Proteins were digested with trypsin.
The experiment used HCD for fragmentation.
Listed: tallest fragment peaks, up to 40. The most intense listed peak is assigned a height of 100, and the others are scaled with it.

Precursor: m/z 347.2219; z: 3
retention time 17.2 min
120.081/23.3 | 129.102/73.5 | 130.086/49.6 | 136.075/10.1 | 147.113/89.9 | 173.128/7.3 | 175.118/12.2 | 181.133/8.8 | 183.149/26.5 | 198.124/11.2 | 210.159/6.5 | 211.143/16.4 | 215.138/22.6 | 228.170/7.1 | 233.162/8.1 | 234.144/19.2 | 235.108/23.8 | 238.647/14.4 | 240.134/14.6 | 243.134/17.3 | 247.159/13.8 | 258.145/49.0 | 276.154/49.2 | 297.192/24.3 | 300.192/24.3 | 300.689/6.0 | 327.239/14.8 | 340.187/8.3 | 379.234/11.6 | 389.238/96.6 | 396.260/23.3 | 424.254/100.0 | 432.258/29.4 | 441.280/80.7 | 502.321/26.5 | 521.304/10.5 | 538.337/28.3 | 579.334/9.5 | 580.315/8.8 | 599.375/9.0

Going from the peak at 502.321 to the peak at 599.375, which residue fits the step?
The distance between the peaks is 97.054, which fits the residue mass of proline (P), 97.053.

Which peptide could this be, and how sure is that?
KVVNPLIEK (0.99)

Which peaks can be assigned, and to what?
y1-H2O: 129.102
y1-NH3: 130.086
y1: 147.113
b2-H2O: 210.159
b2-NH3: 211.143
int(IE-CO): 215.138
b2: 228.170
int(IE): 243.134
y2-H2O: 258.145
y2: 276.154
y5++: 300.192
b3: 327.239
y3: 389.238
b4-NH3: 424.254
b4: 441.280
y4: 502.321
b5-NH3: 521.304
b5: 538.337
y5: 599.375

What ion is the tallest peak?
The m/z 424.254 peak is b4-NH3, meaning the first 4 residues (KVVN), charge 1+ after loss of ammonia.